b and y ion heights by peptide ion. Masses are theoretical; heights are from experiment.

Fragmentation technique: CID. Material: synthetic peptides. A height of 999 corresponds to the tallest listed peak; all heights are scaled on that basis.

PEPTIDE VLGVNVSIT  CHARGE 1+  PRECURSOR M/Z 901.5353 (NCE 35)
369.250 22 (b4)
483.293 163 (b5)
533.293 43 (y5)
582.361 337 (b6)
669.393 239 (b7)
689.383 22 (y7)
782.477 999 (b8)

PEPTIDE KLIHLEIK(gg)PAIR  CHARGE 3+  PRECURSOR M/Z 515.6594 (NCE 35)
175.119 30 (y1)
228.650 90 (y4++)
242.186 20 (b2)
288.203 20 (y2)
303.210 10 (b5++)
349.719 120 (y5++)
355.270 30 (b3)
359.240 100 (y3)
367.732 90 (b6++)
406.261 140 (y6++)
424.274 70 (b7++)
456.293 999 (y4)
470.782 40 (y7++)
492.329 110 (b4)
527.324 40 (y8++)
545.343 390 (b8++)
593.869 10 (b9++)
595.854 110 (y9++)
605.413 60 (b5)
629.388 30 (b10++)
652.396 150 (y10++)
685.930 20 (b11++)
698.431 130 (y5)
708.938 230 (y11++)
734.456 80 (b6)
811.515 80 (y6)
847.540 80 (b7)
940.557 30 (y7)
1053.641 20 (y8)
1089.678 20 (b8)

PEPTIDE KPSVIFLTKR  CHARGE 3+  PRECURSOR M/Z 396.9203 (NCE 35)
157.097 31 (b3++)
175.119 31 (y1)
202.634 31 (y3++)
226.155 15 (b2)
259.176 46 (y4++)
303.214 46 (y2)
332.711 154 (y5++)
389.253 15 (y6++)
404.262 169 (y3)
412.255 31 (b4)
438.787 31 (y7++)
482.303 184 (y8++)
507.821 15 (b9++)
517.346 169 (y4)
525.340 77 (b5)
530.829 999 (y9++)
664.414 77 (y5)
672.408 61 (b6)
777.498 31 (y6)

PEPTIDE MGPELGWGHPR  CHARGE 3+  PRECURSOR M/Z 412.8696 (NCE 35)
189.069 40 (b2)
272.172 40 (y2)
326.669 20 (y5++)
355.180 80 (y6++)
466.252 30 (y4)
476.243 20 (y8++)
483.219 20 (b9++)
524.770 519 (y9++)
528.249 10 (b5)
553.281 999 (y10++)
652.331 10 (y5)
709.353 20 (y6)

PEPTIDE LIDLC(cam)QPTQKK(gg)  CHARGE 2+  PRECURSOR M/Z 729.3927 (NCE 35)
227.175 40 (b2)
261.156 140 (y1)
342.202 250 (b3)
358.208 20 (y5++)
389.251 220 (y2)
455.286 120 (b4)
502.253 150 (y7++)
517.309 70 (y3)
558.795 160 (y8++)
599.318 50 (b10++)
615.317 340 (b5)
616.309 599 (y9++)
618.357 80 (y4)
672.851 809 (y10++)
715.410 999 (y5)
743.376 150 (b6)
843.468 110 (y6)
941.476 60 (b8)
1003.499 310 (y7)
1069.535 150 (b9)
1116.583 80 (y8)
1197.630 130 (b10)
1231.610 130 (y9)

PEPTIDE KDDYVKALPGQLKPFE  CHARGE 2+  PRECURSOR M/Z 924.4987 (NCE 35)
295.129 50 (y2)
359.156 100 (b3)
392.182 490 (y3)
458.250 10 (y8++)
520.277 170 (y4)
522.219 70 (b4)
608.322 60 (b11++)
614.358 20 (y11++)
621.288 350 (b5)
633.361 80 (y5)
663.893 30 (y12++)
664.864 220 (b12++)
728.912 450 (b13++)
745.424 120 (y13++)
749.383 360 (b6)
761.419 20 (y6)
777.438 150 (b14++)
802.938 559 (y14++)
818.441 90 (y7)
820.420 290 (b7)
850.972 509 (b15++)
860.451 450 (y15++)
915.493 799 (y8)
933.504 849 (b8)
1028.578 420 (y9)
1030.557 130 (b9)
1087.578 60 (b10)
1099.615 490 (y10)
1215.637 160 (b11)
1227.710 380 (y11)
1326.778 90 (y12)
1328.721 340 (b12)
1456.816 999 (b13)
1489.841 370 (y13)
1604.868 30 (y14)